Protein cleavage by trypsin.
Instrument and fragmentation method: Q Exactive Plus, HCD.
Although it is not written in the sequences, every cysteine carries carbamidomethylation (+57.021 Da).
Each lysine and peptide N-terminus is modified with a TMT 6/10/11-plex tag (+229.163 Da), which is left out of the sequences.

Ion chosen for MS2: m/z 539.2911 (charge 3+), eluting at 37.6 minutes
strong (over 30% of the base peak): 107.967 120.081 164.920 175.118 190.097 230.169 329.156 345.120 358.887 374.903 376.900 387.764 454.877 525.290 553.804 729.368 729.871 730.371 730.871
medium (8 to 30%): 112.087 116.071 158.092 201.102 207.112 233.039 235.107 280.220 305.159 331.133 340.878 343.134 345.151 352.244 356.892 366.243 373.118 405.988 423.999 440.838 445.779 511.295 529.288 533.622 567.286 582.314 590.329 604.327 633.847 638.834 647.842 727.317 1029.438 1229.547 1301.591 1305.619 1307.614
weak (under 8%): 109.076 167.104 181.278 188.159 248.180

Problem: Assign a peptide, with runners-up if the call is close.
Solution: KGSASCGTSFR [confident, 99%]

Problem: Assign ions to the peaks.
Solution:
mz,ion
112.087,R-NH3 immonium
120.081,F immonium
158.092,y1-NH3
175.118,y1
230.169,cleaved tag
305.159,y2-NH3
366.243,b3^2
525.290,b6^2
553.804,b7^2
567.286,y5
604.327,b8^2
638.834,b9-H2O^2
647.842,b9^2
727.317,y6
1029.438,y10